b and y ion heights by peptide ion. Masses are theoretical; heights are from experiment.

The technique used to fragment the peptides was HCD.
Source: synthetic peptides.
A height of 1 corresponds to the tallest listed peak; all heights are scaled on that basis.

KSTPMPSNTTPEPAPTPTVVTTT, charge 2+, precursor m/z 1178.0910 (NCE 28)
221.113	0.16 = y(2)
317.182	0.16 = b(3)
545.275	1.00 = b(5)
718.398	0.80 = y(7)
819.396	0.29 = b(16)²⁺
916.499	0.47 = y(9)
918.446	0.39 = b(18)²⁺
944.451	0.32 = b(9)
967.980	0.76 = b(19)²⁺
1017.514	0.86 = b(20)²⁺
1045.498	0.96 = b(10)
1068.038	0.30 = b(21)²⁺
1084.589	0.38 = y(11)
1271.594	0.69 = b(12)
1310.684	0.31 = y(13)
1439.683	0.78 = b(14)

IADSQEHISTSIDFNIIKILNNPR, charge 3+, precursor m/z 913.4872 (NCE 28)
175.119	0.10 = y(1)
185.128	0.11 = b(2)
272.172	0.25 = y(2)
300.155	0.12 = b(3)
386.215	0.08 = y(3)
387.187	0.08 = b(4)
427.764	0.30 = y(7)²⁺
484.306	0.29 = y(8)²⁺
500.258	0.34 = y(4)
515.246	0.10 = b(5)
540.848	0.16 = y(9)²⁺
597.870	0.09 = y(10)²⁺
613.342	0.68 = y(5)
644.289	0.21 = b(6)
671.404	0.62 = y(11)²⁺
726.426	1.00 = y(6)
728.917	0.09 = y(12)²⁺
772.865	0.13 = b(14)²⁺
781.348	0.45 = b(7)
828.975	0.13 = y(14)²⁺
829.886	0.36 = b(15)²⁺
854.521	0.94 = y(7)
886.429	0.36 = b(16)²⁺
894.432	0.54 = b(8)
923.015	0.67 = y(16)²⁺
967.605	0.73 = y(8)
979.557	0.29 = y(17)²⁺
981.464	0.13 = b(9)
1048.087	0.18 = y(18)²⁺
1112.608	0.16 = y(19)²⁺
1282.671	0.09 = b(23)²⁺
1397.654	0.26 = b(13)

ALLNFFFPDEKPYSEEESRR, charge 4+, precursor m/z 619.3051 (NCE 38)
175.119	0.14 = y(1)
185.128	0.34 = b(2)
209.630	0.01 = y(3)²⁺
298.213	0.04 = b(3)
338.672	0.02 = y(5)²⁺
384.848	0.01 = y(9)³⁺
412.255	0.02 = b(4)
418.252	0.04 = y(3)
446.710	0.02 = y(7)²⁺
508.902	0.01 = y(12)³⁺
528.241	0.03 = y(8)²⁺
541.253	0.36 = y(13)³⁺
547.295	0.02 = y(4)
559.324	0.01 = b(5)
576.768	0.46 = y(9)²⁺
590.276	0.10 = y(14)³⁺
640.815	0.17 = y(10)²⁺
676.337	0.03 = y(5)
705.336	0.49 = y(11)²⁺
762.850	0.19 = y(12)²⁺
811.376	1.00 = y(13)²⁺
884.910	0.32 = y(14)²⁺
958.445	0.17 = y(15)²⁺
1031.979	0.04 = y(16)²⁺
1152.528	0.09 = y(9)

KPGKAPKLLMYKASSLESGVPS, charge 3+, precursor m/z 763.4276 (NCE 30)
106.050	0.01 = y(1)
203.103	1.00 = y(2)
226.155	0.03 = b(2)
283.176	0.02 = b(3)
302.171	0.01 = y(3)
410.774	0.01 = b(8)²⁺
411.271	0.02 = b(4)
467.316	0.01 = b(9)²⁺
482.309	0.03 = b(5)
532.836	0.01 = b(10)²⁺
614.368	0.03 = b(11)²⁺
678.415	0.01 = b(12)²⁺
688.351	0.01 = y(7)
713.934	0.01 = b(13)²⁺
757.450	0.01 = b(14)²⁺
800.966	0.01 = b(15)²⁺
820.540	0.01 = b(8)
857.508	0.02 = b(16)²⁺
903.987	0.06 = y(17)²⁺
922.029	0.03 = b(17)²⁺
933.624	0.01 = b(9)
965.545	0.01 = b(18)²⁺
994.056	0.09 = b(19)²⁺
1043.590	0.20 = b(20)²⁺
1064.665	0.01 = b(10)
1227.728	0.01 = b(11)
1355.823	0.01 = b(12)

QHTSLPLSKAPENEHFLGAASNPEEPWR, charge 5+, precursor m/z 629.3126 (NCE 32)
175.119	0.28 = y(1)
229.629	0.08 = y(3)²⁺
266.125	0.13 = b(2)
332.674	0.06 = b(6)²⁺
361.198	0.07 = y(2)
367.172	0.04 = b(3)
407.198	1.00 = y(6)²⁺
458.251	0.84 = y(3)
464.220	0.04 = y(7)²⁺
557.281	0.06 = b(15)³⁺
567.289	0.13 = b(5)
587.294	0.72 = y(4)
606.304	0.11 = b(16)³⁺
643.999	0.03 = b(17)³⁺
663.006	0.06 = b(18)³⁺
686.685	0.11 = b(19)³⁺
702.367	0.06 = b(13)²⁺
710.364	0.06 = b(20)³⁺
716.336	0.44 = y(5)
739.375	0.09 = b(21)³⁺
760.366	0.09 = y(20)³⁺
766.889	0.06 = b(14)²⁺
777.389	0.13 = b(22)³⁺
813.389	0.57 = y(6)

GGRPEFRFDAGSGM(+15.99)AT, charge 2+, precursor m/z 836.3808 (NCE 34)
115.050	0.03 = b(2)
120.066	0.06 = y(1)
191.103	0.06 = y(2)
271.151	0.49 = b(3)
338.138	0.02 = y(3)
368.204	0.01 = b(4)
474.246	0.02 = b(8)²⁺
497.247	0.21 = b(5)
531.759	1.00 = b(9)²⁺
567.278	0.04 = b(10)²⁺
595.789	0.04 = b(11)²⁺
610.250	0.02 = y(7)
639.305	0.04 = b(12)²⁺
644.315	0.04 = b(6)
667.815	0.08 = b(13)²⁺
741.333	0.02 = b(14)²⁺
776.852	0.02 = b(15)²⁺
800.416	0.02 = b(7)
1062.512	0.03 = b(9)
1190.570	0.02 = b(11)
1401.610	0.03 = y(13)

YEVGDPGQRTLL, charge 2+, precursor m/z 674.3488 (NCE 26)
132.102	0.01 = y(1)
245.186	0.03 = y(2)
293.113	0.85 = b(2)
346.234	0.01 = y(3)
392.182	0.13 = b(3)
392.737	0.12 = y(7)²⁺
449.203	0.03 = b(4)
450.251	0.02 = y(8)²⁺
478.762	0.01 = y(9)²⁺
501.736	0.01 = b(9)²⁺
502.335	0.04 = y(4)
528.296	0.15 = y(10)²⁺
552.259	0.05 = b(10)²⁺
564.230	0.20 = b(5)
592.817	0.01 = y(11)²⁺
608.801	0.06 = b(11)²⁺
630.393	0.02 = y(5)
661.283	0.01 = b(6)
687.415	0.04 = y(6)
718.304	0.01 = b(7)
784.468	1.00 = y(7)
846.363	0.01 = b(8)
899.495	0.07 = y(8)
956.516	0.32 = y(9)
1002.464	0.01 = b(9)
1055.584	0.28 = y(10)
1103.512	0.02 = b(10)
1184.627	0.02 = y(11)
1216.596	0.01 = b(11)

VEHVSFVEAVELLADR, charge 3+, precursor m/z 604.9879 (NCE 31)
175.119	0.22 = y(1)
229.118	0.14 = b(2)
237.637	0.04 = y(4)²⁺
290.146	0.15 = y(2)
294.179	0.02 = y(5)²⁺
350.177	0.01 = b(6)²⁺
358.701	0.01 = y(6)²⁺
361.183	0.65 = y(3)
366.177	0.09 = b(3)
399.711	0.04 = b(7)²⁺
408.235	0.03 = y(7)²⁺
464.232	0.20 = b(8)²⁺
465.246	0.12 = b(4)
474.267	0.78 = y(4)
499.751	0.28 = b(9)²⁺
549.285	0.08 = b(10)²⁺
552.278	0.06 = b(5)
587.351	0.72 = y(5)
613.806	0.06 = b(11)²⁺
670.348	0.01 = b(12)²⁺
699.346	0.24 = b(6)
716.394	1.00 = y(6)
798.414	0.24 = b(7)
815.462	0.23 = y(7)
886.499	0.13 = y(8)
927.457	0.33 = b(8)
998.494	0.47 = b(9)
1015.542	0.06 = y(9)
1097.563	0.08 = b(10)
1226.605	0.12 = b(11)
1339.689	0.02 = b(12)

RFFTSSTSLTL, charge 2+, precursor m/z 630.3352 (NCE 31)
132.102	0.21 = y(1)
233.150	0.80 = y(2)
564.788	0.28 = b(10)²⁺
639.325	0.14 = b(5)
726.357	0.18 = b(6)
827.405	0.30 = b(7)
914.437	1.00 = b(8)
1027.521	0.92 = b(9)

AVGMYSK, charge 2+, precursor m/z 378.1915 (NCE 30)
147.113	0.34 = y(1)
171.113	0.21 = b(2)
228.134	0.03 = b(3)
234.145	0.50 = y(2)
397.208	0.32 = y(3)
528.249	0.07 = y(4)
585.270	1.00 = y(5)
684.339	0.08 = y(6)